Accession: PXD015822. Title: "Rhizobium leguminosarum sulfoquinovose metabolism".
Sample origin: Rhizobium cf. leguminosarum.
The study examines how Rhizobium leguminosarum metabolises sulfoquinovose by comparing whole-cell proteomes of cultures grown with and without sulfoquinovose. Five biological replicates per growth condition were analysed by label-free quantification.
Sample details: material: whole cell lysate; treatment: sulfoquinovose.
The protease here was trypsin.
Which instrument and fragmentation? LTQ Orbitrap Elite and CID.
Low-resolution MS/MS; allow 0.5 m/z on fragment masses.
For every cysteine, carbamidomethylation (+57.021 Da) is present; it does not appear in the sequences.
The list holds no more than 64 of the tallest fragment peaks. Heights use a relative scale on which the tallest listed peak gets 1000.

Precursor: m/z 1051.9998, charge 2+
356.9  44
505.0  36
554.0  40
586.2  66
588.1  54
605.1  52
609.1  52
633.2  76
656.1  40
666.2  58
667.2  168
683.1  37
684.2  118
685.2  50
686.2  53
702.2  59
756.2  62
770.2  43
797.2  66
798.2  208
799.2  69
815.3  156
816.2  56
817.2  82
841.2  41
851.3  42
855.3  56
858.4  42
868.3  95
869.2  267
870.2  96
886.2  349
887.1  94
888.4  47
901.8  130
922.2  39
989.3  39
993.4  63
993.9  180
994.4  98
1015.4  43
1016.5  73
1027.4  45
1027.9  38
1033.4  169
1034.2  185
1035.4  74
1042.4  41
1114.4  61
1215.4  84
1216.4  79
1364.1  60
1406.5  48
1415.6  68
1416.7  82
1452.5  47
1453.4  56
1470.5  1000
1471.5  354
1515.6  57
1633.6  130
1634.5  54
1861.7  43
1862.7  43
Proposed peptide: LQDLYPSATSTAFVADM[Oxidation]EK
Confidence: near certain, 99%
Molecular formula: C92H143N21O33S | Share of listed intensity explained: 39% | Observed mass: 2101.985 Da | Order not fixed by the main ion series: L1-Q2, P6-S7, T11-A12, F13-V14, A15-K19
Identified fragments:
356.9 → b3
609.1 → y5
633.2 → b5
702.2 → a6
817.2 → b7
855.3 → y7
888.4 → b8
989.3 → b9
1027.4 → y9
1114.4 → y10
1215.4 → y11
1216.4 → y11 M+1
1452.5 → y14-18
1453.4 → y14-17
1470.5 → y14
1471.5 → y14 M+1
1633.6 → y15
1634.5 → y15 M+1
1861.7 → y17
1862.7 → y17 M+1